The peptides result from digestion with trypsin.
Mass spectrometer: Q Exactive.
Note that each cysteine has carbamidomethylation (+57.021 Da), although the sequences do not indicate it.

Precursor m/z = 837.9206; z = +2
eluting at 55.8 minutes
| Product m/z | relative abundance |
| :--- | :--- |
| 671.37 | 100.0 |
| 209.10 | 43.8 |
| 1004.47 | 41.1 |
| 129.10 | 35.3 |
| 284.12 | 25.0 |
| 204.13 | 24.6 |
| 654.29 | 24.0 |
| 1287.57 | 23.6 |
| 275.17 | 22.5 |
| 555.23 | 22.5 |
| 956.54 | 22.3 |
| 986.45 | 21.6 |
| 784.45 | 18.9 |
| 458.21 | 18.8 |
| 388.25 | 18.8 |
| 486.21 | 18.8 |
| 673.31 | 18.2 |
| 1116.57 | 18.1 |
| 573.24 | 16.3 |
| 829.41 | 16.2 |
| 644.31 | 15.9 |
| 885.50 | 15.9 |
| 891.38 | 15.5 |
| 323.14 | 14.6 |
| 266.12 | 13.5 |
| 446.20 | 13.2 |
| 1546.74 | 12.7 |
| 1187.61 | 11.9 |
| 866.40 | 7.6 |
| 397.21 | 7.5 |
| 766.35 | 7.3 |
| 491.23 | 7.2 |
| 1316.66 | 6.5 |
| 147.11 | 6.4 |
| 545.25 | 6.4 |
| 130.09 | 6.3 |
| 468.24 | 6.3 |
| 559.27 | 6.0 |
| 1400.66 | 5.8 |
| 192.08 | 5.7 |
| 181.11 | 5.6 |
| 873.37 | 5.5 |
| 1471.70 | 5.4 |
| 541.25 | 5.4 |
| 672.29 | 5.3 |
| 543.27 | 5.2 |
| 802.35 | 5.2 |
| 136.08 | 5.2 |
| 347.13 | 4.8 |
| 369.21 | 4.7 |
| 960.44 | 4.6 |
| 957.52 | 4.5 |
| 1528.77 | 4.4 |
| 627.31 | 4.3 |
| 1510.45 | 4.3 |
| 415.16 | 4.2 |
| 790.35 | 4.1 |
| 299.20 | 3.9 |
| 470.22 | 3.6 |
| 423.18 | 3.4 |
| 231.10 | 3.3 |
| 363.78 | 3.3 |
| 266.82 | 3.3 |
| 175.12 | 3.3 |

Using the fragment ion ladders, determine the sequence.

Converting the precursor at m/z 837.9206 (2+) to neutral mass gives 1673.827 Da.

From the C-terminus, the y series, with water plus one proton (19.018) as its origin:
y1 147.11: +128.09 = K
y2 204.13: +57.02 = G
y3 275.17: +71.04 = A
y4 388.25: +113.08 = L/I
y? 671.37: +283.12 = perhaps P + W (order unknown)
y? 784.45: +113.08 = L/I
y? 885.50: +101.05 = T
y? 956.54: +71.04 = A
y? 1116.57: +160.03 = C(+57.02)
y? 1187.61: +71.04 = A
y? 1316.66: +129.05 = E
y? 1546.74: +230.08 = perhaps E + T (order unknown)
What remains between the final y ion and the whole peptide (MH+)? 128.09 = K

b ladder as read from the N-terminus, with a proton (1.007) as the base:
b? 559.27: +558.26 = a gap (residues unknown)
b? 790.35: +231.08 = perhaps A + C(+57.02) (order unknown)
b? 891.38: +101.03 = T
b? 1004.47: +113.09 = L/I
b? 1400.66: +396.19 = a gap (residues unknown)
b? 1471.70: +71.04 = A
The gap from the last b ion to the whole peptide (MH+, less water) is 185.12, which corresponds to perhaps G + K (order unknown)

Result: K<gap 230.08>EACATL<gap 283.12>LAGK, incomplete where a mass is shown. Any L could be I.

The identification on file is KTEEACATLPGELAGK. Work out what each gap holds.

Gap 230.08 -> TE (230.090)
Gap 283.12 -> PGE (283.117)
Whole peptide: calculated 1673.829 Da, measured 1673.827.

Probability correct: 99%
Identified fragments: {"129.10": "y1-18", "130.09": "y1-17", "147.11": "y1", "204.13": "y2", "231.10": "internal TE", "275.17": "y3", "284.12": "internal PGE", "369.21": "internal TLPG", "388.25": "y4", "397.21": "internal LPGE", "446.20": "b8^2+", "468.24": "internal PGELA", "470.22": "b4-18", "541.25": "b5-18", "559.27": "b5", "671.37": "y7", "784.45": "y8", "790.35": "b7", "829.41": "precursor-17^2+", "873.37": "b8-18", "885.50": "y9", "891.38": "b8", "956.54": "y10", "986.45": "b9-18", "1004.47": "b9", "1116.57": "y11", "1187.61": "y12", "1287.57": "b12", "1316.66": "y13", "1400.66": "b13", "1471.70": "b14", "1546.74": "y15"}